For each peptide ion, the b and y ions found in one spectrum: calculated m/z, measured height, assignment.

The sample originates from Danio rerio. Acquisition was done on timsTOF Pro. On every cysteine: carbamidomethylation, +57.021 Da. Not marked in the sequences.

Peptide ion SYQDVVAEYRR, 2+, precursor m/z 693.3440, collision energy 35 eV
- 251.103 (295) = b2
- 331.220 (209) = y2
- 379.161 (561) = b3
- 494.188 (999) = b4
- 494.283 (390) = y3
- 593.257 (828) = b5
- 623.326 (209) = y4
- 692.325 (95) = b6
- 694.363 (380) = y5
- 763.362 (247) = b7
- 793.432 (361) = y6
- 892.405 (105) = b8
- 892.500 (86) = y7
- 1007.527 (333) = y8
- 1211.569 (105) = b10

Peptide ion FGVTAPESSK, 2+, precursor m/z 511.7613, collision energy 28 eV
- 205.097 (154) = b2
- 234.145 (174) = y2
- 304.166 (36) = b3
- 321.177 (243) = y3
- 405.213 (89) = b4
- 450.219 (158) = y4
- 476.250 (109) = b5
- 547.272 (999) = y5
- 573.303 (210) = b6
- 618.309 (602) = y6
- 702.346 (198) = b7
- 719.357 (607) = y7
- 818.425 (210) = y8
- 875.447 (417) = y9

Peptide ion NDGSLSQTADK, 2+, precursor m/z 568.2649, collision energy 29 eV
- 230.077 (500) = b2
- 262.140 (97) = y2
- 287.099 (477) = b3
- 333.177 (462) = y3
- 374.131 (365) = b4
- 434.225 (999) = y4
- 487.215 (268) = b5
- 562.283 (380) = y5
- 649.315 (418) = y6
- 702.305 (418) = b7
- 762.399 (246) = y7
- 849.431 (380) = y8
- 906.453 (790) = y9
- 1021.480 (134) = y10

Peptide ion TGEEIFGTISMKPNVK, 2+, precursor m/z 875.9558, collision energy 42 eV
- 417.162 (999) = b4
- 457.277 (317) = y4
- 530.246 (500) = b5
- 585.372 (792) = y5
- 677.314 (682) = b6
- 716.412 (573) = y6
- 734.336 (134) = b7
- 803.444 (292) = y7
- 835.383 (609) = b8
- 916.528 (134) = y8
- 948.467 (231) = b9
- 1017.576 (877) = y9
- 1035.499 (158) = b10
- 1074.598 (743) = y10
- 1221.666 (670) = y11

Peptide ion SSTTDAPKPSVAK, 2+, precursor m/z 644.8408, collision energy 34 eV
- 404.250 (188) = y4
- 492.194 (631) = b5
- 501.303 (999) = y5
- 563.231 (323) = b6
- 629.398 (75) = y6
- 660.284 (68) = b7
- 726.451 (571) = y7
- 797.488 (353) = y8
- 912.515 (285) = y9
- 1013.563 (75) = y10
- 1071.532 (278) = b11
- 1114.610 (248) = y11
- 1142.569 (180) = b12

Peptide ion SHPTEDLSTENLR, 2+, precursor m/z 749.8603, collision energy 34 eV
- 225.098 (191) = b2
- 288.203 (852) = y2
- 322.151 (999) = b3
- 402.246 (353) = y3
- 423.199 (147) = b4
- 531.289 (382) = y4
- 552.241 (191) = b5
- 632.336 (470) = y5
- 667.268 (441) = b6
- 719.368 (514) = y6
- 780.352 (382) = b7
- 832.452 (838) = y7
- 947.479 (309) = y8
- 1076.522 (426) = y9
- 1097.475 (132) = b10
- 1177.570 (279) = y10
- 1274.622 (749) = y11

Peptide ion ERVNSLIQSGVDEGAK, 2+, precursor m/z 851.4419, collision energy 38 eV
- 218.150 (329) = y2
- 286.151 (868) = b2
- 404.214 (381) = y4
- 499.262 (342) = b4
- 519.241 (302) = y5
- 586.294 (421) = b5
- 618.309 (131) = y6
- 675.331 (631) = y7
- 699.378 (999) = b6
- 762.363 (263) = y8
- 812.462 (959) = b7
- 890.421 (500) = y9
- 940.521 (631) = b8
- 1003.505 (276) = y10
- 1027.553 (526) = b9
- 1116.589 (276) = y11
- 1183.643 (565) = b11
- 1203.622 (250) = y12
- 1298.670 (118) = b12
- 1416.733 (263) = y14

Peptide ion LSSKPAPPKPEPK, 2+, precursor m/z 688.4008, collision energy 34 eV
- 244.166 (999) = y2
- 373.208 (960) = y3
- 416.250 (672) = b4
- 470.261 (211) = y4
- 513.303 (711) = b5
- 584.340 (442) = b6
- 598.356 (557) = y5
- 695.409 (230) = y6
- 792.461 (980) = y7
- 863.499 (461) = y8
- 906.541 (384) = b9
- 960.551 (980) = y9
- 1003.594 (365) = b10
- 1132.636 (615) = b11
- 1262.710 (173) = y12

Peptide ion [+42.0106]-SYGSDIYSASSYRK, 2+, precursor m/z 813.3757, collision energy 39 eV
- 293.113 (309) = b2
- 303.214 (228) = y2
- 350.135 (948) = b3
- 437.167 (999) = b4
- 466.277 (184) = y3
- 552.194 (757) = b5
- 553.309 (426) = y4
- 640.341 (771) = y5
- 665.278 (316) = b6
- 711.378 (309) = y6
- 798.410 (309) = y7
- 828.341 (191) = b7
- 915.373 (206) = b8
- 961.474 (382) = y8
- 1074.558 (316) = y9
- 1189.585 (191) = y10
- 1276.617 (176) = y11
- 1333.638 (257) = y12

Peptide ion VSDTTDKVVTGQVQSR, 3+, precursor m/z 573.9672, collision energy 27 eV
- 187.108 (41) = b2
- 245.143 (54) = y4 2+
- 262.151 (33) = y2
- 302.135 (38) = b3
- 309.172 (56) = y5 2+
- 337.683 (41) = y6 2+
- 374.180 (70) = b7 2+
- 388.206 (86) = y7 2+
- 390.210 (266) = y3
- 403.182 (107) = b4
- 423.714 (62) = b8 2+
- 437.741 (51) = y8 2+
- 473.248 (36) = b9 2+
- 489.278 (371) = y4
- 504.230 (41) = b5
- 523.772 (65) = b10 2+
- 551.322 (171) = y10 2+
- 552.283 (23) = b11 2+
- 608.836 (80) = y11 2+
- 616.312 (37) = b12 2+
- 617.337 (174) = y5
- 619.257 (100) = b6
- 659.360 (196) = y12 2+
- 665.846 (27) = b13 2+
- 674.358 (413) = y6
- 709.884 (220) = y13 2+
- 729.875 (16) = b14 2+
- 747.352 (309) = b7
- 767.397 (533) = y14 2+
- 775.406 (708) = y7
- 810.913 (999) = y15 2+
- 846.420 (376) = b8
- 874.474 (155) = y8
- 945.489 (130) = b9
- 973.543 (140) = y9
- 1046.536 (13) = b10
- 1101.637 (24) = y10
- 1103.558 (21) = b11
- 1216.664 (21) = y11
- 1231.616 (31) = b12
- 1317.712 (38) = y12

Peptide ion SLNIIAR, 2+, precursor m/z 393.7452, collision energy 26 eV
- 201.123 (104) = b2
- 246.156 (390) = y2
- 315.166 (112) = b3
- 359.240 (826) = y3
- 428.250 (67) = b4
- 472.324 (999) = y4
- 586.367 (563) = y5
- 699.451 (96) = y6

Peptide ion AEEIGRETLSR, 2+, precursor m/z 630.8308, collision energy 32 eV
- 201.087 (112) = b2
- 262.151 (102) = y2
- 330.130 (999) = b3
- 375.235 (178) = y3
- 443.214 (115) = b4
- 476.283 (436) = y4
- 500.235 (107) = b5
- 605.325 (471) = y5
- 656.336 (176) = b6
- 761.426 (28) = y6
- 785.379 (301) = b7
- 818.448 (76) = y7
- 886.427 (171) = b8
- 931.532 (41) = y8
- 999.511 (155) = b9
- 1060.575 (48) = y9
- 1086.543 (173) = b10
- 1189.617 (36) = y10